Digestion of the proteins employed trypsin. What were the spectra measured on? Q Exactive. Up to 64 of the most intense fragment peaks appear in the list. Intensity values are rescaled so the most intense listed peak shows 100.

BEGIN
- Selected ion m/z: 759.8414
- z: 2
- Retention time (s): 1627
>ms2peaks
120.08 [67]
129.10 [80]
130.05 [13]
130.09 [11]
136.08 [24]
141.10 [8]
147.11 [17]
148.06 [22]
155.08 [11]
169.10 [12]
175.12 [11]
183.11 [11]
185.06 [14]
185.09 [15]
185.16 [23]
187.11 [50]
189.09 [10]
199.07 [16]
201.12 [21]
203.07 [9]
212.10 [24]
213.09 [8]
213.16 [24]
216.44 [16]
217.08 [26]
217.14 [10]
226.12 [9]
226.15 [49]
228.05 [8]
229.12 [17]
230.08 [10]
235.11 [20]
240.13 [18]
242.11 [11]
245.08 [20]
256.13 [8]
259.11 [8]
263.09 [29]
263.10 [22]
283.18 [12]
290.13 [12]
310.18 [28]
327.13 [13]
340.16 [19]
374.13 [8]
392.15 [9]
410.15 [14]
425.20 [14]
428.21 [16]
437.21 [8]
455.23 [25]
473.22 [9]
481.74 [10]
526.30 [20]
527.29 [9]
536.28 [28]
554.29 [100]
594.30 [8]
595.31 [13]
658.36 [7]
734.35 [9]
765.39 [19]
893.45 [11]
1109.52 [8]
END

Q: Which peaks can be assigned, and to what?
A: y1 +E at 148.06; y2 +D at 263.09; y3 +F at 410.15; b3 +DGG at 230.08; b4 +P at 327.13; b5 +K at 455.23; b6 +V at 554.29; b8 +PN at 765.39; b9 +Q at 893.45; b11 +SE at 1109.52; y1-H2O at 130.05; y2-H2O at 245.08; y3-H2O at 392.15; b5-H2O at 437.21; b6-H2O at 536.28; b10-H2O++ at 481.74; a6 at 526.30; internal-GGP at 212.10; internal-GPK at 283.18; internal-PNQ at 340.16; immonium F at 120.08

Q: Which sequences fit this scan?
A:
* DGGPKVPNQSEFDE - firm, 99%